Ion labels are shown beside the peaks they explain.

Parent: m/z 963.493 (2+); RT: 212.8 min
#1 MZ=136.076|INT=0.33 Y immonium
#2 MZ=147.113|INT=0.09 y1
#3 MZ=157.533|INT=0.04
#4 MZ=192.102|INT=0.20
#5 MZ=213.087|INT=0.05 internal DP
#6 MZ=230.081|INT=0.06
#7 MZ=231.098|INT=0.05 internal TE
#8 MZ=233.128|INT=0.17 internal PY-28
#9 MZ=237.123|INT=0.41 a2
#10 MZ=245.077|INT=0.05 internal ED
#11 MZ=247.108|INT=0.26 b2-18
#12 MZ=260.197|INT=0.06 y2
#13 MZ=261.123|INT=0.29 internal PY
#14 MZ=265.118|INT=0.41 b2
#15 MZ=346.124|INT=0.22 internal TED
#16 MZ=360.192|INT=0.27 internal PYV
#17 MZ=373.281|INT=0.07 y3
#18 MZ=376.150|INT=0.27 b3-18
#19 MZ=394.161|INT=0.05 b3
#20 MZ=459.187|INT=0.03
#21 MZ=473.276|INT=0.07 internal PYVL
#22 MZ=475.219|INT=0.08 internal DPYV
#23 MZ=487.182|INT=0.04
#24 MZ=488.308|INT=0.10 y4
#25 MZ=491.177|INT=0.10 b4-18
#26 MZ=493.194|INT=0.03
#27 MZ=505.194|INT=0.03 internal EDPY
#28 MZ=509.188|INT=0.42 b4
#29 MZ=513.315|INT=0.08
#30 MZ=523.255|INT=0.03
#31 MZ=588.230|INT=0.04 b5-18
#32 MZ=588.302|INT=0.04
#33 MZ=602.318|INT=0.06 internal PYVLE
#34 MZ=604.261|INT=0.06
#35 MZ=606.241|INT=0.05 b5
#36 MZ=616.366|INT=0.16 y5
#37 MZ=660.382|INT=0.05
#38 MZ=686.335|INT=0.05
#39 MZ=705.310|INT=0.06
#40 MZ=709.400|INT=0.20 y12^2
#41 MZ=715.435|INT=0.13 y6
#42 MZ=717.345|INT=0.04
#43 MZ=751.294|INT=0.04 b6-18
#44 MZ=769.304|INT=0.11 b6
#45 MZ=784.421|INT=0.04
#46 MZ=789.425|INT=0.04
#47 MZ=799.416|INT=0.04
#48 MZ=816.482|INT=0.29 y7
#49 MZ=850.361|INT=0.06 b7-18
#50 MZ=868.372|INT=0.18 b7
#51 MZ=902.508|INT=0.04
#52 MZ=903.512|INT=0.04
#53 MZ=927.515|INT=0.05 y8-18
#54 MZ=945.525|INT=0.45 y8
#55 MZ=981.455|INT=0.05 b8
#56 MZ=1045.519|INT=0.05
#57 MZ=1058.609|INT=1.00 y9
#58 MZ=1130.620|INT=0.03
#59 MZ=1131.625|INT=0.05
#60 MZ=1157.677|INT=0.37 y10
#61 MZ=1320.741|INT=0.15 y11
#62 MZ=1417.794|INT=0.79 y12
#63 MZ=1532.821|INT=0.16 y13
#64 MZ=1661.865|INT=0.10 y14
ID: YTEDPYVLETVQDLIK
Estimated confidence: very high, 99%
PTMs: none | Elemental formula: C88H136N18O30 | Explained intensity: 88% | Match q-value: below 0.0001 | Protein: Importin-9 (Ipo9, Q9VGP4) | Observed mass: 1924.971 Da | Order not shown by the fragments: Y1-T2

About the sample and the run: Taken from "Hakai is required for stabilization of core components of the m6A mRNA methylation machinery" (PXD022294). Organism(s): Drosophila melanogaster. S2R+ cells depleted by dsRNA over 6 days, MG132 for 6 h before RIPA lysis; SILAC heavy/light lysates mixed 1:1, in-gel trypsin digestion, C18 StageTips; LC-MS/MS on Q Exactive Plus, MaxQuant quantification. Conditions of this sample: strain: S2R+; material: cells; genotype: control knockdown (lacZ dsRNA). Digestion was done with trypsin. These are HCD spectra acquired on Q Exactive Plus.